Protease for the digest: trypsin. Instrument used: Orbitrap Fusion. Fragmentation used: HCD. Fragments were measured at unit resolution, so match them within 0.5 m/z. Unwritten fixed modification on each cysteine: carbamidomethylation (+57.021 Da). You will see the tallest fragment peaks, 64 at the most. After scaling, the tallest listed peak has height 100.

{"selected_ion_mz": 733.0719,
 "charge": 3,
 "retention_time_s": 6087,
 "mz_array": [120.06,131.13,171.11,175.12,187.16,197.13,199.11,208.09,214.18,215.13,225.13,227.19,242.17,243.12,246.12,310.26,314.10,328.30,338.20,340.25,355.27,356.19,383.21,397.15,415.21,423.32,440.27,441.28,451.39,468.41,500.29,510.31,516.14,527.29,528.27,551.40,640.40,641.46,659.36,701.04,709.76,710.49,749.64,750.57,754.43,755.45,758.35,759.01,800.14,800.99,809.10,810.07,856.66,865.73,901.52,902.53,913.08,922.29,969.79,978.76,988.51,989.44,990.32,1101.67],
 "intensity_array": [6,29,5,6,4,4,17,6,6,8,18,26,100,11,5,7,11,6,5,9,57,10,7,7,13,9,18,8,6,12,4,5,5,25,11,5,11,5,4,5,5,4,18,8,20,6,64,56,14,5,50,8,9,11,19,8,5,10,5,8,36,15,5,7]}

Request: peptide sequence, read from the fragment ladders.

The uncharged mass of the precursor at m/z 733.0719 (3+) is 2196.194 Da.

y ladder, read from the C-terminal end, beginning with water plus a proton (19.018):
y1 175.12: +156.10 = R
y2 246.12: +71.00 = A
y3 383.21: +137.09 = H
y4 440.27: +57.06 = G
y5 527.29: +87.02 = S
y6 640.40: +113.11 = L/I
y7 754.43: +114.03 = N
y8 901.52: +147.09 = F
y9 988.51: +86.99 = S
y10 1101.67: +113.16 = L/I
Between the last y ion and the whole peptide (MH+): 1095.53 = an open gap

b series, read from the N-terminus, beginning at a proton (1.007):
b2 242.17: +241.16 = a gap that could be K/Q + L/I
b3 355.27: +113.10 = L/I
b4 468.41: +113.14 = L/I

The complement of y 1101.67 lies 628.13 from b 468.41: an open gap

Combined: [gap 241.16]LL[gap 628.13]LSFNLSGHAR. These steps give only the mass of each gap. Each L may be isoleucine.

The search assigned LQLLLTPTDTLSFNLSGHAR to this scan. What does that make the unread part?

241.16 = LQ (calculated 241.143)
628.13 = LTPTDT (calculated 628.307)
Whole peptide: calculated 2196.190 Da, measured 2196.194.

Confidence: 99%
Explained peaks: {"immonium F": 120.06, "y1": 175.12, "a2": 214.18, "b2-NH3": 225.13, "b2": 242.17, "y2": 246.12, "b3-NH3": 338.20, "b3": 355.27, "b3 13C": 356.19, "y3": 383.21, "y4-NH3": 423.32, "y4": 440.27, "b4": 468.41, "y5-NH3": 510.31, "y5": 527.29, "y5 13C": 528.27, "y10²⁺": 551.40, "y6": 640.40, "y6 13C": 641.46, "y12²⁺": 659.36, "y14-H2O²⁺": 749.64, "y7": 754.43, "y7 13C": 755.45, "y14²⁺": 758.35, "y15-H2O²⁺": 800.14, "y15²⁺": 809.10, "y16-H2O²⁺": 856.66, "y16²⁺": 865.73, "y8": 901.52, "y8 13C": 902.53, "y17-H2O²⁺": 913.08, "y17²⁺": 922.29, "y18²⁺": 978.76, "y9": 988.51, "y9 13C": 989.44, "y10": 1101.67}